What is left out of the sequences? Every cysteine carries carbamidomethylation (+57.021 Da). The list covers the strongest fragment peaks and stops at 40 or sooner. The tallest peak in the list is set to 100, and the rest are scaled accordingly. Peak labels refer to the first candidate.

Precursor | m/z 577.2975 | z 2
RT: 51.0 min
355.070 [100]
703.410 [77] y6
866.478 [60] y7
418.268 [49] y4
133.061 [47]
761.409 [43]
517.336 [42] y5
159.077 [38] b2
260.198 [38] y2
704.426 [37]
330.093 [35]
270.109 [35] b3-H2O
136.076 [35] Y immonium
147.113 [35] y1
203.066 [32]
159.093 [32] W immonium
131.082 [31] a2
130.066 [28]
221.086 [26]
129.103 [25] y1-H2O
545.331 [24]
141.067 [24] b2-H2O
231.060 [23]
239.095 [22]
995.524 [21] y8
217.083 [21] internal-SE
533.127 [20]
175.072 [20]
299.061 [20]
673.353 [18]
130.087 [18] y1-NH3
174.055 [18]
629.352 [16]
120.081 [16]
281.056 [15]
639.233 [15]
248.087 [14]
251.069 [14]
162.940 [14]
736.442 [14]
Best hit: ASEYWVGTIK 99%
Chemical formula: C54H80N12O16
Theoretical neutral mass: 1152.5815 Da
Explained intensity: 48%
Cleavages seen: 7 of 9
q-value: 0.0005
Measured neutral mass: 1152.580 Da
Termini: one end was not made by the enzyme
Residues the ladder does not order: A1-S2, G7-T8

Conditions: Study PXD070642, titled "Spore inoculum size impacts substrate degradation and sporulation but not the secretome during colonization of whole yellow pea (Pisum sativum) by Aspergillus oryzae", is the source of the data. Organisms in this study: Lathyrus oleraceus and Aspergillus oryzae RIB40. Sample details: material: aqueous extract of colonized pea; time: 7 days; medium: whole yellow pea (solid-state fermentation). The peptides come from proteins digested with trypsin. Acquisition was done on Orbitrap Exploris 480.